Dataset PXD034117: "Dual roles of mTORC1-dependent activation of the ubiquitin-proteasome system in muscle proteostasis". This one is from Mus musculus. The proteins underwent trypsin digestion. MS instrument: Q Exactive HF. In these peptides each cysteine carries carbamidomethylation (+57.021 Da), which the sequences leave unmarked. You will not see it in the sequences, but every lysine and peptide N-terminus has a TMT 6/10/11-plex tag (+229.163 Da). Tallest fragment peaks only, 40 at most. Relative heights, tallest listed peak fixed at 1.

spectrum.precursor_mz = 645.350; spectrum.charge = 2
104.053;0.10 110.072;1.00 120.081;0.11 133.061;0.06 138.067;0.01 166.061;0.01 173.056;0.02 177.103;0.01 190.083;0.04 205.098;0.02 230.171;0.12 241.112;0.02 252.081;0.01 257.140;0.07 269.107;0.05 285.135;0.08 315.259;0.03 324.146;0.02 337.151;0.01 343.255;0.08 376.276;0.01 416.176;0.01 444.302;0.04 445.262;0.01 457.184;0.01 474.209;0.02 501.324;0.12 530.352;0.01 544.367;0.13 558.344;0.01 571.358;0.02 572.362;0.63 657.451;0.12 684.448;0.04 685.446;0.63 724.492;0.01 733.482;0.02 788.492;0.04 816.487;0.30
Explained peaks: 110.072 is immonium H, 685.446 is b5, 572.362 is b4, 816.487 is b6, 544.367 is a4, 657.451 is a5, 230.171 is tag ion, 501.324 is b3, 120.081 is immonium F, 104.053 is immonium M, 285.135 is internal-HF, 343.255 is b1, 257.140 is internal-HF-CO, 133.061 is y1, 269.107 is internal-MH, 444.302 is b2, 190.083 is y2, 788.492 is a6, 315.259 is a1, 173.056 is y2-NH3, 241.112 is internal-MH-CO, 474.209 is y4, 205.098 is internal-FG, 337.151 is y3, 416.176 is internal-MHF, 457.184 is y4-NH3, 177.103 is internal-FG-CO
Best hit: LTGAIMHFGN
Certainty: 0.99
Mods: only the fixed ones; Bonds covered: 9 of 9; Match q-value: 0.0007; Neutral mass: 1288.685 Da; Specificity: one end was not made by the enzyme; Order not shown by the fragments: none